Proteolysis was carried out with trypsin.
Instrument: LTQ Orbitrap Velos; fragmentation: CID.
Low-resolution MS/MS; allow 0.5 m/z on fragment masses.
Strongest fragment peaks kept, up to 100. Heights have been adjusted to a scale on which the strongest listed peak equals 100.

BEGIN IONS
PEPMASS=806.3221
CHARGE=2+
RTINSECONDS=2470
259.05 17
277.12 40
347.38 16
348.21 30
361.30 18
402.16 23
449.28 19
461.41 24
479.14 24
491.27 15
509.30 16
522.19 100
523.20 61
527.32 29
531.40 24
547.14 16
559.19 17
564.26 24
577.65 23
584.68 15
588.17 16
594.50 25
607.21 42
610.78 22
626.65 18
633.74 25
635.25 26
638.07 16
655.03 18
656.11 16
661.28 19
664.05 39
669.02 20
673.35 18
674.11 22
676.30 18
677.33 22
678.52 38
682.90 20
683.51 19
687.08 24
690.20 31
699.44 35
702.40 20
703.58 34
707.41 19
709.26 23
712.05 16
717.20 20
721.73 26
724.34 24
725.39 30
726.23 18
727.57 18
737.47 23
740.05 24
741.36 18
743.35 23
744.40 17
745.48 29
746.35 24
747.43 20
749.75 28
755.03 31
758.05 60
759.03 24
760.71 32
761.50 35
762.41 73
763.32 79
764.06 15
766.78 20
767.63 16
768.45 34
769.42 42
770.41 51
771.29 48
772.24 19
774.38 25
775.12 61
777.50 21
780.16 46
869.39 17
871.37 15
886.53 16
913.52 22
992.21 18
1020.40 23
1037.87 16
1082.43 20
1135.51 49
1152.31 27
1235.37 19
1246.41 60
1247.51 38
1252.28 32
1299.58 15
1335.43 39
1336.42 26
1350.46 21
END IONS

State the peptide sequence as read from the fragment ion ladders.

The precursor m/z of 806.3221 at charge 2+ translates to a neutral mass of 1610.630 Da.

y ions, from the C-terminus, starting at water plus a proton (19.018):
y? 361.30: +342.28 = a gap (could be R + W, in either order)
y? 531.40: +170.10 = a gap (could be A + V, or G + L/I, in either order)
y? 678.52: +147.12 = possibly F, or M(+15.99)
y? 777.50: +98.98 = V
y? 1020.40: +242.90 = a gap (could be D + K/Q, or E + N, or G + W, or R + S, in either order)
y? 1135.51: +115.11 = D
y? 1335.43: +199.92 = a gap (could be A + E, or C + P, or L/I + S, or T + V, in either order)
Spacing between the final y ion and MH+: 276.21 = a gap (could be E + F, or E + M(+15.99), or L/I + Y, in either order)

In the b series, reading runs from the N-terminus and begins at a proton (1.007):
b2 277.12: +276.11 = a gap (could be E + F, or E + M(+15.99), or L/I + Y, in either order)
b3 348.21: +71.09 = A
b? 1152.31: +804.10 = residues not identified by this step
b? 1350.46: +198.15 = a gap (could be P + T, or V + V, in either order)
Taking water and the last b ion from MH+ leaves 243.17 = a gap (could be D + K/Q, or E + N, or G + W, or R + S, in either order)

Between the cleavages of b 348.21 and y 1135.51, by the precursor mass: 128.92 = E
Between the cleavages of b 1152.31 and y 531.40, by the precursor mass: 71.07 = A
Between the cleavages of b 1152.31 and y 361.30, by the precursor mass: 99.03 = V
Between the cleavages of b 1350.46 and y 361.30, by the precursor mass: 99.12 = V

What the steps support is (276.11 Da)AED(242.90 Da)V(147.12 Da)AVV(243.17 Da); they leave the rest open.

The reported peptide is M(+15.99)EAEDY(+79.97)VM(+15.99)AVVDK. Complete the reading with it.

Gap 276.11 -> M(+15.99)E (276.078)
Gap 242.90 -> Y(+79.97) (243.030)
Gap 147.12 -> M(+15.99) (147.035)
Gap 243.17 -> DK (243.122)
Calculated mass 1610.625 Da; observed 1610.630 Da.

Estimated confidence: 99%
Fragment assignments:
259.05 → b2-H2O
277.12 → b2
348.21 → b3
361.30 → y3
449.28 → a4
531.40 → y5
564.26 → a5
678.52 → y6
777.50 → y7
1020.40 → y8
1135.51 → y9
1152.31 → b9
1335.43 → y11
1336.42 → y11 13C
1350.46 → b11